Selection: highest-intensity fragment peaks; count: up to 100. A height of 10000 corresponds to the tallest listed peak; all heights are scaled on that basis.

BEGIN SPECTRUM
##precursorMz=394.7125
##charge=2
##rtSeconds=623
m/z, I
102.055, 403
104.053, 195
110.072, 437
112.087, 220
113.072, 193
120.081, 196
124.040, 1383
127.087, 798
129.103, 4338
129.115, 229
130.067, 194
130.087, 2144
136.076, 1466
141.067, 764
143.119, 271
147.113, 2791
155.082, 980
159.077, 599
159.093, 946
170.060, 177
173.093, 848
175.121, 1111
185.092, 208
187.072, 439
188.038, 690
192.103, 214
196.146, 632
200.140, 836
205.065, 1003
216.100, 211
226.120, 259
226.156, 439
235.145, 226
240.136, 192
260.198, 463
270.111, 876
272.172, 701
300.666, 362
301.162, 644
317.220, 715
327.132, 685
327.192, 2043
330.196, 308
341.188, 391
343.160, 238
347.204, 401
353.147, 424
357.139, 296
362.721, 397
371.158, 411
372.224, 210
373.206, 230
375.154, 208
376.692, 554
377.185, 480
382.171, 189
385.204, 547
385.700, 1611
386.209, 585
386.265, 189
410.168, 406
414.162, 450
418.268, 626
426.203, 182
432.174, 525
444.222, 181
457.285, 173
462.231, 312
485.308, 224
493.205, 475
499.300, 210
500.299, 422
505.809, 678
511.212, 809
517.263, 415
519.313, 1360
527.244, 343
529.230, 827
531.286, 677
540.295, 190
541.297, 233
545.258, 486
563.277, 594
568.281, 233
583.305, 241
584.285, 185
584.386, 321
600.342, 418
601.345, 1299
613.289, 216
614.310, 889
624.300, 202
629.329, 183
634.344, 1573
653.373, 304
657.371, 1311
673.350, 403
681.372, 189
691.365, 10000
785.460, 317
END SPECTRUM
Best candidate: PGDTTGIK [confident]
Elemental formula: C33H57N9O13
Calculated monoisotopic mass: 787.4076 Da
Matched intensity: 43%
Bond coverage: 7 of 7
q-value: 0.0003
Protein: DRTGG domain-containing protein (SAMN02745219_01242, A0A1M6EMC6)
Location: 322-329
Neutral mass: 787.410 Da
Residues the ladder does not order: none
Assignments: y1 147.113; y2 260.198; y3 317.220; y4 418.268; y5 519.313; y6 634.344; y7 691.365; b2 155.082; b3 270.111; b4 371.158; b6 529.230; y1-H2O 129.103; y1-NH3 130.087; y7-H2O 673.350; b4-H2O 353.147; b6-H2O 511.212; b7-H2O 624.300; a2 127.087; int. GDTT 375.154

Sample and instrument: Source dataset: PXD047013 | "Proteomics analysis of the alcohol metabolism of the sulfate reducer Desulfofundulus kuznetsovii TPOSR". Species sampled: Desulfofundulus sp. TPOSR. Sample conditions: strain: TPOSR (DSM 110707); genome: GCF_011393055.1; material: cells; treatment: lactate (20 mM) as electron donor; time: mid-exponential phase. Enzyme: trypsin. Setup: Orbitrap Exploris 480, HCD.